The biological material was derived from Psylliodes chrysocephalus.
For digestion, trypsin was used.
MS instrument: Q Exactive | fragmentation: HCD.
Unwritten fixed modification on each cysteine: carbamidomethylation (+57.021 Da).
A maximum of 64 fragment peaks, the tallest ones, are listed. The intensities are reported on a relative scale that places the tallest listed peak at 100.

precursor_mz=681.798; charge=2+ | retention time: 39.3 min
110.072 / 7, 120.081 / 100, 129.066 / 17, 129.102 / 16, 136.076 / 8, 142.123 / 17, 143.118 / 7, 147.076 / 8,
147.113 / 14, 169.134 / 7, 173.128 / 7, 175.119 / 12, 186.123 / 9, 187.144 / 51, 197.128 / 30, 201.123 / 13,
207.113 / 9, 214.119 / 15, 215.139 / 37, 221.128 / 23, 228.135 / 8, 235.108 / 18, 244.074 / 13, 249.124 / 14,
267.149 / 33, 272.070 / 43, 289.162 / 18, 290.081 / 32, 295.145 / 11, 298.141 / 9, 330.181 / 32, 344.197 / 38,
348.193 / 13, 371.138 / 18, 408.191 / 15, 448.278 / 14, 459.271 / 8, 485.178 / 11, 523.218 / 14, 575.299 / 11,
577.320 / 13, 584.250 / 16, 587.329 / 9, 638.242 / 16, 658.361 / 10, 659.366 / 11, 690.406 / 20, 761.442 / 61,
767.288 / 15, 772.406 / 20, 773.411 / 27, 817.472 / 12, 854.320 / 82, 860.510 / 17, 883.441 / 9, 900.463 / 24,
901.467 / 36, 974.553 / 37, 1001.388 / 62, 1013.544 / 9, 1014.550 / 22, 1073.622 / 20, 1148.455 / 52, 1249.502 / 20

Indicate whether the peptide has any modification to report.
No, none to report.

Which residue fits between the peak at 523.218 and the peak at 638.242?
They sit 115.024 apart, and that matches aspartate (D) (residue mass 115.027).

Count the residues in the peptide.
Its length is 11 residues.

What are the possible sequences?
ITFFSEDDCTK (high)

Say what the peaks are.
120.081	Imm-F
129.102	y1-H2O
147.113	y1
187.144	a2
197.128	b2-H2O
215.139	b2
344.197	b3-H2O
408.191	y3
523.218	y4
638.242	y5
767.288	y6
854.320	y7
1001.388	y8
1148.455	y9
1249.502	y10

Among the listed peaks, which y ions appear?
y1, y3, y4, y5, y6, y7, y8, y9 and y10.

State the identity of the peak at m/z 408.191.
The m/z 408.191 peak is y3, meaning the last 3 residues (CTK), charge 1+.

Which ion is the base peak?
At m/z 120.081: Imm-F, corresponding to the immonium ion of phenylalanine.

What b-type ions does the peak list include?
b2.